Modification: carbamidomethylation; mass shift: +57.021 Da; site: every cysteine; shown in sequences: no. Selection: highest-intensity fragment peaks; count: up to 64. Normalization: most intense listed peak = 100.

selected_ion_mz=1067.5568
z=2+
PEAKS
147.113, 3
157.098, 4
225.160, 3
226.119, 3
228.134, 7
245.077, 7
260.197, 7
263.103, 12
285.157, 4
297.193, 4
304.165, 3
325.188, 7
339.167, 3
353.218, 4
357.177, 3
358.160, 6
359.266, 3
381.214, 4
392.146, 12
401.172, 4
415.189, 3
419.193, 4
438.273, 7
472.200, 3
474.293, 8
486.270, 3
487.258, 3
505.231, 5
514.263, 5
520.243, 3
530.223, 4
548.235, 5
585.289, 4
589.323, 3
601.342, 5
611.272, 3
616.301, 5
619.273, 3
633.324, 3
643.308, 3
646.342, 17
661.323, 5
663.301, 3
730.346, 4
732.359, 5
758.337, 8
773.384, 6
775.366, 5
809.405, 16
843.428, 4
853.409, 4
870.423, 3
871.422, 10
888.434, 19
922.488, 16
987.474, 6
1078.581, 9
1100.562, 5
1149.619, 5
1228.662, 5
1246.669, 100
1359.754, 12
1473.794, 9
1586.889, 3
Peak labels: y12 (1246.669); y6 (646.342); y7 (809.405); y8 (922.488); int. FD (263.103); int. FDE (392.146); y13 (1359.754); b8-NH3 (871.422); y10 (1078.581); y14 (1473.794); y4 (474.293); b7-NH3 (758.337); int. NLP (325.188); int. LNLP (438.273); int. DE (245.077); int. LN (228.134); y2 (260.197); int. DEL (358.160); int. FDEL (505.231); b7 (775.366); b6 (661.323); y12-H2O (1228.662); b5 (548.235); y11 (1149.619); b4 (419.193); b2 (157.098); b5-H2O (530.223); int. ELN (357.177); int. PAG (226.119); a6 (633.324); y1 (147.113); int. ELN-H2O (339.167); b6-H2O (643.308); y15 (1586.889); y3 (359.266); a5 (520.243); b3 (304.165); y5 (589.323)
Putative peptide: GVFDELNLPAGVLYGDDVLK
Conf.: 0.99
Mods: none
Calculated mass: 2133.0994 Da
Precursor error: -0.2 ppm
Cleavages seen: 17 of 19
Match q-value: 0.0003
Source protein: Fructose-bisphosphate aldolase (SMACR_08213, A0A8S8ZDL3)
Location: 2-21
Stretches of unproven order: G1-V2, G11-V12

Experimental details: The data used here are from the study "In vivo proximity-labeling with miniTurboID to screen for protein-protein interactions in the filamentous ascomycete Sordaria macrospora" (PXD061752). Sample origin: Sordaria macrospora. Conditions of this sample: material: mycelium, biotin affinity-enriched proteins; medium: Biomalt maize medium. Digestion was done with trypsin. Data acquired on Q Exactive HF. Fragments with a clear isotope pattern were recalculated as singly charged ions.